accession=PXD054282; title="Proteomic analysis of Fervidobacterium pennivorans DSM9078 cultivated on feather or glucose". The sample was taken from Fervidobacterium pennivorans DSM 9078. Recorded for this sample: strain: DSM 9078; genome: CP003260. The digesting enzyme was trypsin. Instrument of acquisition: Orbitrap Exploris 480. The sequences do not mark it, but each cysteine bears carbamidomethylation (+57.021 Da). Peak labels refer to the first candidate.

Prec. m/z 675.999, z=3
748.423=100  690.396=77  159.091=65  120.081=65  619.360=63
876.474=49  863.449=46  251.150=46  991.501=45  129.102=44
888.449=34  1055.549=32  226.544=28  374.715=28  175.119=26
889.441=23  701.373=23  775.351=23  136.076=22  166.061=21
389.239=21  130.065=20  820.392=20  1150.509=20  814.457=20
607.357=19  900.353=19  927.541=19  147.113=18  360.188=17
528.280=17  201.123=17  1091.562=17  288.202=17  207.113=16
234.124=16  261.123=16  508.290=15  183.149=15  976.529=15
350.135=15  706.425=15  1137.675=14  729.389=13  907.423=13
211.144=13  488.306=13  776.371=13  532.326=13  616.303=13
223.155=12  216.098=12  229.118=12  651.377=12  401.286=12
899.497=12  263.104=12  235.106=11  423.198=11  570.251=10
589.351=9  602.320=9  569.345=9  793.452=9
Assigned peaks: y1 175.119, y2 288.202, y3 401.286, y4 532.326, y5 619.360, y6 690.396, y7 876.474, y8 991.501, b2 251.150, b9 820.392, b10 907.423, b12 1150.509, a2 223.155, internal GGT 216.098, immonium W 159.091
Peptide matches:
1. IHPGAGGTESQDWASMLLR - confident
Modified residues: none
Calculated monoisotopic mass: 2024.9738 Da
Share of listed intensity explained: 33%
Bond coverage: 11 of 18
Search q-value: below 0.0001
Source protein: Peptide chain release factor 2 (prfB, H9UEY9)
Protein positions: 129-147
Organism: Fervidobacterium pennivorans
Cleavage: one end was not made by the enzyme